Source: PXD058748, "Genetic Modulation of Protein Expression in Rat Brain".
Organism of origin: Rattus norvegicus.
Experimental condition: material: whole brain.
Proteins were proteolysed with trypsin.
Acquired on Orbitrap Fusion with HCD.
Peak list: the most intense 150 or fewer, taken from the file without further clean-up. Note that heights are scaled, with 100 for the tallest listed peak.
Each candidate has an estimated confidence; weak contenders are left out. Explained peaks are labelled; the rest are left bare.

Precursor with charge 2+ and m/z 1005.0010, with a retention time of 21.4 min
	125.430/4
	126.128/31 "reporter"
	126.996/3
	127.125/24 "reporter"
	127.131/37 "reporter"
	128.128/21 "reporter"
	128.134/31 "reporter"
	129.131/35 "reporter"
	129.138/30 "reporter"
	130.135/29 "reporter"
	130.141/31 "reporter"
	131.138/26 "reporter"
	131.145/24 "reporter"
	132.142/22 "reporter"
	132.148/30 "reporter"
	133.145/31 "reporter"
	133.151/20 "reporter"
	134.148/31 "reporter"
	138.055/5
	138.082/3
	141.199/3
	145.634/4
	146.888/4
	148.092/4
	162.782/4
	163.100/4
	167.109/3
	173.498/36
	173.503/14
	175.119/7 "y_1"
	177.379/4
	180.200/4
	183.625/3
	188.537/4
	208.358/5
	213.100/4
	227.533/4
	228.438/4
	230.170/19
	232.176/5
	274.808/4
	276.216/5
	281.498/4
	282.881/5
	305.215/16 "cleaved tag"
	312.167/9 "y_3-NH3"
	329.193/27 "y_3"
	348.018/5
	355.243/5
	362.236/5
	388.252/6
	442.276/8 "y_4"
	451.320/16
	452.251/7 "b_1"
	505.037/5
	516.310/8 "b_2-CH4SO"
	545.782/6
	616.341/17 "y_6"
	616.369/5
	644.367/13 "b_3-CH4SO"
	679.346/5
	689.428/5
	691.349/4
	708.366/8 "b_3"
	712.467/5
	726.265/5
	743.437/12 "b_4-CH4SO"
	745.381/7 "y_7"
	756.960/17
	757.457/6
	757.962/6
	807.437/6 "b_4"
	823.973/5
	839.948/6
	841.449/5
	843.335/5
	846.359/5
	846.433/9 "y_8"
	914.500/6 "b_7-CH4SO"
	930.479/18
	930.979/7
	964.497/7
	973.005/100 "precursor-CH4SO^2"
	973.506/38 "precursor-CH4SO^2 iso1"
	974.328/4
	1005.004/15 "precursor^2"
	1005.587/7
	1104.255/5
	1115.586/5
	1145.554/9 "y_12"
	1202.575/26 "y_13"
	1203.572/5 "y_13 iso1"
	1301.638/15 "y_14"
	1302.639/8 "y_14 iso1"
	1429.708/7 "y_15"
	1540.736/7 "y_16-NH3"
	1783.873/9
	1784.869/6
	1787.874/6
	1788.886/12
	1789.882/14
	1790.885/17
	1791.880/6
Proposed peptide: (tmtpro)-M(ox)QQVGGGGQTESSLPGR (firm, 99%)
Monoisotopic mass: 2007.9968 Da; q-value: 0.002; Precursor neutral mass: 2007.987 Da; Order not shown by the fragments: G6-Q9, P15-G16